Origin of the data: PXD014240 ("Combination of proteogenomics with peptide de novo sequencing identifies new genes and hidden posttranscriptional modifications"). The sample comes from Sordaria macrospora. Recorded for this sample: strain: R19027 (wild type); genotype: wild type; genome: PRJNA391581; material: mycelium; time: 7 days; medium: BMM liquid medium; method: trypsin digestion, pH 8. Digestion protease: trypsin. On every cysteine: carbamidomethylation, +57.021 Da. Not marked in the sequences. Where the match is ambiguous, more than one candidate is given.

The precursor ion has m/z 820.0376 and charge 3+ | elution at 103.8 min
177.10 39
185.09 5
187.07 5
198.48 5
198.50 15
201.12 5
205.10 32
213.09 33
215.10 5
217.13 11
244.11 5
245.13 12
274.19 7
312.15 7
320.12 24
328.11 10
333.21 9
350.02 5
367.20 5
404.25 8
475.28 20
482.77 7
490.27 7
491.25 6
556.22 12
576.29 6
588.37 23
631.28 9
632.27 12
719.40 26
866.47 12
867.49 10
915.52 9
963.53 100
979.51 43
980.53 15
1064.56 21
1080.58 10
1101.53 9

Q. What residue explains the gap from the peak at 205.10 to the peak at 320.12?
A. The gap amounts to 115.02; the matching residue is aspartate (D) at residue mass 115.03.

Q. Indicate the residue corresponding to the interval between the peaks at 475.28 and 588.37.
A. It works out to 113.09, which fits leucine or isoleucine (L/I) (residue mass 113.08).

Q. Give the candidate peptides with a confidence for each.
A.
  GFDPDVEDEM(ox)GWTPFMIAASVK, very high

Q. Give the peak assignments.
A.
177.10 a2
185.09 int(DP-CO)
205.10 b2
213.09 int(DP)
215.10 int(DV)
217.13 int(PF-CO)
245.13 int(PF)
312.15 int(PDV)
320.12 b3
328.11 int(DPD)
333.21 y3
404.25 y4
475.28 y5
556.22 int(PDVED)
588.37 y6
631.28 b6
719.40 y7
866.47 y8
963.53 y9
1064.56 y10

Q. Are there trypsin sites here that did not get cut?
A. Zero missed sites.

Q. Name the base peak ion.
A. m/z 963.53 = y9; the last 9 residues (PFMIAASVK), charge 1+.

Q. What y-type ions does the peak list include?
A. y3, y4, y5, y6, y7, y8, y9 and y10.

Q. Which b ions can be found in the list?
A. b2, b3 and b6.